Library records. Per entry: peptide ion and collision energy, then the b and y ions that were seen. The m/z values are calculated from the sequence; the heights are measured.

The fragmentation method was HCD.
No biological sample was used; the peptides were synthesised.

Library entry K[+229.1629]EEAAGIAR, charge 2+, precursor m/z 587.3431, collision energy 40
175.119 100 y1
246.156 8 y2
344.197 10 b4^2
379.716 3 b5^2
408.227 4 b6^2
416.262 7 y4
487.308 31 b2
558.336 33 y6
616.350 26 b3
687.387 44 b4
758.425 18 b5
815.446 81 b6
928.530 18 b7

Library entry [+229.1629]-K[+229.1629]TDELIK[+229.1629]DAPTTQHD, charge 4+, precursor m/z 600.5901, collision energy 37
134.045 1 y1
271.104 77 y2
294.218 5 b1^2
344.742 2 b2^2
399.162 2 y3
402.255 47 b3^2
466.776 19 b4^2
500.210 2 y4
505.995 8 b7^3
523.318 18 b5^2
544.338 100 b8^3
568.017 55 b9^3
579.860 7 b6^2
587.428 1 b1
600.368 12 b10^3
634.050 19 b11^3
667.733 9 b12^3
710.419 7 b13^3
758.489 2 b7^2
769.348 2 y7
803.503 2 b3
816.003 12 b8^2
851.521 9 b9^2
932.545 2 b4
950.572 2 b11^2
1001.095 1 b12^2
1045.629 2 b5
1158.714 2 b6

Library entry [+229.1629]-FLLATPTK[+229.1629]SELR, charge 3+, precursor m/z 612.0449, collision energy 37
175.119 47 y1
288.203 100 y2
377.239 45 b1
417.246 2 y3
431.271 4 y5^2
490.323 48 b2
504.278 5 y4
530.322 27 y7^2
580.845 11 y8^2
603.407 53 b3
616.364 24 y9^2
665.929 11 b8^2
672.906 29 y10^2
674.444 52 b4
709.445 13 b9^2
729.448 41 y11^2
773.966 91 b10^2
775.492 30 b5
830.508 26 b11^2
962.583 3 y6
1059.636 35 y7
1160.684 12 y8
1231.721 19 y9
1344.805 8 y10
1457.889 3 y11

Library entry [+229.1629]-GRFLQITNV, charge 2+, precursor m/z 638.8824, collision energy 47
118.086 5 y1
232.129 13 y2
352.226 26 b4^2
416.256 100 b5^2
443.293 18 b2
472.798 10 b6^2
523.321 10 b7^2
590.361 10 b3
703.445 43 b4
831.504 36 b5
944.588 3 b6

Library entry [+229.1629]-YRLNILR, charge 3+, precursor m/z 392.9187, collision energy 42
175.119 100 y1
201.147 1 y3^2
275.171 19 b2^2
288.203 43 y2
331.713 3 b3^2
388.734 44 b4^2
392.761 5 y6^2
393.234 33 b1
401.287 20 y3
445.276 3 b5^2
515.330 24 y4
549.335 2 b2
628.414 18 y5
662.419 1 b3
776.462 4 b4

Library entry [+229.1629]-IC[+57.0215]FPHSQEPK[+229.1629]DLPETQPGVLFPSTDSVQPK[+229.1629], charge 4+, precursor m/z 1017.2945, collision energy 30
343.254 2 b1
376.276 12 y1
442.736 2 b5^2
473.328 98 y2
550.281 2 b7^2
594.327 32 y9^2
601.387 27 y3
614.803 5 b8^2
637.678 2 b12^3
650.353 8 b3
667.861 12 y10^2
700.456 8 y4
746.726 5 b15^3
787.488 15 y5
789.412 22 b16^3
840.770 22 b18^3
850.975 8 y14^2
873.793 27 b19^3
884.465 5 b5
899.472 20 b11^2
902.514 12 y6
911.488 22 b20^3
956.014 18 b12^2
960.510 2 b21^3
1003.562 10 y7
1004.540 5 b13^2
1069.061 8 b14^2
1090.594 10 y8
1119.585 8 b15^2
1183.614 38 b16^2
1187.647 100 y9
1188.631 80 y28^3
1228.598 8 b8
1260.651 2 b18^2
1310.186 10 b19^2
1334.715 20 y10
1366.728 8 b20^2
1440.262 8 b21^2
1447.799 5 y11

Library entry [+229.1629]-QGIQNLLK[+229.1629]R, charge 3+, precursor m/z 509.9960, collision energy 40
175.119 90 y1
266.692 3 y2^2
323.234 6 y3^2
358.229 48 b1
379.776 7 y4^2
415.250 87 b2
436.798 7 y5^2
500.827 14 y6^2
528.334 100 b3
532.377 8 y2
557.369 4 y7^2
585.880 54 y8^2
645.461 11 y3
656.393 56 b4
758.545 6 y4
770.436 77 b5
872.588 14 y5
883.520 27 b6
996.604 24 b7
1000.646 17 y6
1113.731 3 y7
1170.752 27 y8

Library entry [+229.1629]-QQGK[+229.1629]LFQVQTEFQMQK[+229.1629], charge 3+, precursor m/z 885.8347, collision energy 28
358.229 17 b1
376.276 82 y1
382.220 7 y4^2
450.787 16 b4^2
486.287 9 b2
504.334 42 y2
507.329 22 b5^2
580.863 38 b6^2
635.375 49 y3
644.893 100 b7^2
694.427 100 b8^2
758.456 96 b9^2
763.433 37 y4
808.980 45 b10^2
873.501 98 b11^2
910.502 49 y5
947.035 29 b12^2
1011.065 33 b13^2
1039.544 19 y6
1076.585 10 b14^2
1085.608 10 y14^2
1140.592 33 y7
1149.638 36 y15^2
1268.651 16 y8
1367.719 15 y9